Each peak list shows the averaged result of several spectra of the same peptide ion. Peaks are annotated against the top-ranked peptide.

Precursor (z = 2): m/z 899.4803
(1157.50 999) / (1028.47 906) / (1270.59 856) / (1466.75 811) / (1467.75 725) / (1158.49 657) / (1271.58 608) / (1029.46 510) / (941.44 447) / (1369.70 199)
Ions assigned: 941.44 = y8+; 1028.47 = y9+ +S; 1157.50 = y10+ +E; 1270.59 = y11+ +I; 1369.70 = y12+ +V; 1466.75 = y13+ +P; 1029.46 = y9+ iso1; 1158.49 = y10+ iso1; 1271.58 = y11+ iso1; 1467.75 = y13+ iso1
Sequences that fit:
  AFLPVIESFGFSSQLR, 90%
Modifications: none
Formula: C85H128N20O23
Matched intensity: 100%
Residues whose order the peaks leave open: A1-L3, F9-R16

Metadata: Sample source (organism): Zea mays. The fragmentation method was HCD. Fragment masses are of low resolution, good to about 0.5 m/z.